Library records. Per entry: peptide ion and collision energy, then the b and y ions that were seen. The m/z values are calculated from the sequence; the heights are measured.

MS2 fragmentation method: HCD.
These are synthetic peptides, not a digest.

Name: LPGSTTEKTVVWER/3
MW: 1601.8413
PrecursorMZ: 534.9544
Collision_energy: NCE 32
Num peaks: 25
175.119 17 y1
211.144 8 b2
268.166 3 b3
295.158 2 y4 2+
304.162 5 y2
344.692 1 y5 2+
355.198 1 b4
458.243 2 b9 2+
459.264 6 y7 2+
490.241 33 y3
523.785 1 y8 2+
574.309 5 y9 2+
589.309 54 y4
624.833 9 y10 2+
668.349 19 y11 2+
686.336 3 b7
688.378 39 y5
696.859 78 y12 2+
745.386 100 y13 2+
789.425 37 y6
814.430 3 b8
917.520 12 y7
1014.547 1 b10
1046.563 6 y8
1147.611 4 y9

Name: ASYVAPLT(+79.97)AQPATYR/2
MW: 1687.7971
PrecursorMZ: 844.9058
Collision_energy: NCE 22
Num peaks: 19
175.119 4 y1
322.140 15 b3
338.182 5 y2
421.208 27 b4
439.230 5 y3
492.245 51 b5
510.267 3 y4
589.298 3 b6
599.287 51 y10 2+
607.320 40 y5
634.805 41 y11 2+
684.340 7 y12 2+
735.378 14 y6
765.871 4 y13 2+
806.416 8 y7
987.430 3 y8
1082.492 11 b10
1197.566 100 y10
1268.604 27 y11

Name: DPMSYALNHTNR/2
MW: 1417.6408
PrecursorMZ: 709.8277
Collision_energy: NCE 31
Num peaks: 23
175.119 15 y1
213.087 33 b2
289.162 7 y2
344.127 21 b3
377.701 2 y6 2+
390.210 15 y3
413.220 6 y7 2+
431.159 20 b4
494.752 7 y8 2+
527.268 25 y4
538.268 23 y9 2+
594.223 4 b5
603.788 13 y10 2+
641.311 44 y5
652.314 58 y11 2+
665.260 16 b6
754.395 48 y6
778.344 6 b7
825.433 84 y7
988.496 73 y8
1075.528 100 y9
1130.494 2 b10
1206.568 29 y10